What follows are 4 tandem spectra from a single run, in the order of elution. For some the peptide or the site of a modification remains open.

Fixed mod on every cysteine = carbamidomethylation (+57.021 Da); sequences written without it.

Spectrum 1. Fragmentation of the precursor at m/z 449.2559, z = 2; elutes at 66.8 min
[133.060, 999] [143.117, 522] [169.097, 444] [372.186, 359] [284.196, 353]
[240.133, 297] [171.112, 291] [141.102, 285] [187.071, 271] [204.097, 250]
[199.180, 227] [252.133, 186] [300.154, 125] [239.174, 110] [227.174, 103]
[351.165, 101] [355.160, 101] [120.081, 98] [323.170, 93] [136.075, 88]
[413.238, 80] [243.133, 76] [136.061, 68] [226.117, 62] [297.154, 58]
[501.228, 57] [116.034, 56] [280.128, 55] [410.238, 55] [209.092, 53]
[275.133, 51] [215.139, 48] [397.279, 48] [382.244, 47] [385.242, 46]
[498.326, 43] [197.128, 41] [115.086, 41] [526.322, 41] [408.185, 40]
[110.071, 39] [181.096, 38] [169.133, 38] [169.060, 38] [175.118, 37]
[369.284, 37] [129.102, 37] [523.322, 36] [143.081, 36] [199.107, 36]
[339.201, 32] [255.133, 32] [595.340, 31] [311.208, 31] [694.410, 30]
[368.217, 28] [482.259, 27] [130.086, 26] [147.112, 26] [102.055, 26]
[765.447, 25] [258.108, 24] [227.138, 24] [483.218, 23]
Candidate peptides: {"GLLIEPAAN": "near certain"}
Peaks accounted for: 102.055 = imm(E) | 115.086 = internal-AA-CO | 116.034 = y1-NH3 | 133.060 = y1 | 141.102 = internal-PA-CO | 143.081 = internal-AA | 143.117 = a2 | 169.097 = internal-PA | 171.112 = b2 | 187.071 = y2-NH3 | 199.180 = internal-LL-CO | 204.097 = y2 | 215.139 = internal-IE-CO | 227.174 = internal-LL | 240.133 = internal-PAA | 243.133 = internal-IE | 258.108 = y3-NH3 | 275.133 = y3 | 284.196 = b3 | 355.160 = y4-NH3 | 369.284 = a4 | 372.186 = y4 | 397.279 = b4 | 483.218 = y5-H2O | 498.326 = a5 | 501.228 = y5 | 526.322 = b5 | 694.410 = b7 | 765.447 = b8

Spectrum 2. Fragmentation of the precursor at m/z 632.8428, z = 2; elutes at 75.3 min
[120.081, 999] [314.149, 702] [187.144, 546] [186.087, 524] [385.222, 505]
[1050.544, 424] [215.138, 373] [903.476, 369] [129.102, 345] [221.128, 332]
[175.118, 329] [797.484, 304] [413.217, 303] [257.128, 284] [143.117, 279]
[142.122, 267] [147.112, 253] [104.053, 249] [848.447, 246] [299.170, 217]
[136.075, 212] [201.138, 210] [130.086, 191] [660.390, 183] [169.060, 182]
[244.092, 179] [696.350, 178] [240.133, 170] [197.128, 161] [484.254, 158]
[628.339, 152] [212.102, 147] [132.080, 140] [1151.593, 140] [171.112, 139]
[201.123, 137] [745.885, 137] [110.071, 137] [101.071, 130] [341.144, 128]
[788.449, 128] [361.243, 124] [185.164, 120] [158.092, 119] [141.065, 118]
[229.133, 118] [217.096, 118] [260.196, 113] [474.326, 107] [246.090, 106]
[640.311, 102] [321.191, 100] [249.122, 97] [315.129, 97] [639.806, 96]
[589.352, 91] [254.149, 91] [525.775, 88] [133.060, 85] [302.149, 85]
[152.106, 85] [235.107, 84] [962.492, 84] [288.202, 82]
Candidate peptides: {"ITFDQADLTIK": "near certain"}
Peaks accounted for: 101.071 = imm(Q) | 120.081 = imm(F) | 129.102 = y1-H2O | 130.086 = y1-NH3 | 147.112 = y1 | 187.144 = a2 | 197.128 = b2-H2O | 215.138 = b2 | 260.196 = y2 | 315.129 = internal-DQA | 361.243 = y3 | 474.326 = y4 | 525.775 = y9++ | 589.352 = y5 | 660.390 = y6 | 788.449 = y7 | 903.476 = y8 | 1050.544 = y9 | 1151.593 = y10

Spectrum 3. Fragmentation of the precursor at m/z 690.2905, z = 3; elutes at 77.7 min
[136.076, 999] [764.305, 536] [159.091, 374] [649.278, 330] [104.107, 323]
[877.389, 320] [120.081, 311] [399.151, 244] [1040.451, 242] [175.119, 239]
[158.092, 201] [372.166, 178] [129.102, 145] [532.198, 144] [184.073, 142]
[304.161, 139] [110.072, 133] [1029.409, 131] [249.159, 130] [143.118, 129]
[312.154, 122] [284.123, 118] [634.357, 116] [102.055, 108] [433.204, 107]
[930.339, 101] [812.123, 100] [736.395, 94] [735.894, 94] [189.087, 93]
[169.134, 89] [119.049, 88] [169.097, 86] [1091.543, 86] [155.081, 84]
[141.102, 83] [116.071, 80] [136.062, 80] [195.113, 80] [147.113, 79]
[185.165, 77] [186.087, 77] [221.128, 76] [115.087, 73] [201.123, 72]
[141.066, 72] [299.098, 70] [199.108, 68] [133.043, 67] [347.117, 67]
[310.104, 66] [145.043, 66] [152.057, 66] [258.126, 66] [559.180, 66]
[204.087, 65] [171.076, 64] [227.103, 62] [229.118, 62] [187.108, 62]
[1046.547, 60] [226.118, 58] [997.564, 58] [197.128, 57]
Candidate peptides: {"NAWCPADDVYLDSEEER": "near certain"}
Peaks accounted for: 102.055 = imm(E) | 133.043 = imm(C(cam)) | 136.076 = imm(Y) | 141.102 = internal-PA-CO | 158.092 = a2 | 159.091 = imm(W) | 169.097 = internal-PA | 175.119 = y1 | 186.087 = b2 | 201.123 = internal-LD-CO | 229.118 = internal-LD | 258.126 = internal-AW | 284.123 = internal-PAD | 304.161 = y2 | 347.117 = internal-WC | 372.166 = b3 | 399.151 = internal-PADD | 433.204 = y3 | 532.198 = b4 | 649.278 = y5 | 764.305 = y6 | 877.389 = y7 | 930.339 = b8 | 1029.409 = b9 | 1040.451 = y8

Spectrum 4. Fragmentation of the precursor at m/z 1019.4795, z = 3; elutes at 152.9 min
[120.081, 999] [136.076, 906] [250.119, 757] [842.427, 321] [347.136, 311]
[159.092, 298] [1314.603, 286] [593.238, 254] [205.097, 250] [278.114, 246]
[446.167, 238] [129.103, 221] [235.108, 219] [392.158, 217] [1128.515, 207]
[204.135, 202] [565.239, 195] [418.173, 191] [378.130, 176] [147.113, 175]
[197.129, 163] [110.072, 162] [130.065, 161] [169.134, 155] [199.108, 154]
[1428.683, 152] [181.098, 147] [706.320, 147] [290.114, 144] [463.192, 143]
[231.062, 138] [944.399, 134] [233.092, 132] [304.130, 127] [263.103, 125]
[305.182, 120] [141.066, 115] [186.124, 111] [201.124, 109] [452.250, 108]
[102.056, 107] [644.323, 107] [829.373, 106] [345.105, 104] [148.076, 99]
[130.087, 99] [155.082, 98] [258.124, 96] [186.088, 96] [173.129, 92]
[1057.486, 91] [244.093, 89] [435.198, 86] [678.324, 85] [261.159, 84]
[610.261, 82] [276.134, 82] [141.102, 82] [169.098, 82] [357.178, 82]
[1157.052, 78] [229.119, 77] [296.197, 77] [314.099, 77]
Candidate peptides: {"ELGQERSQEQETLSFLQM(ox)QDLSEEGK with an M+1 precursor": "toss-up"}
Peaks accounted for: 102.056 = a1 | 120.081 = imm(F) | 129.103 = y1-H2O | 130.087 = y1-NH3 | 147.113 = y1 | 186.124 = y2-H2O | 204.135 = y2 | 357.178 = b6++ | 644.323 = y6-H2O | 1057.486 = b9 | 1128.515 = y19++ | 1314.603 = b11

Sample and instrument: Digested with trypsin. Acquisition: HCD on Q Exactive.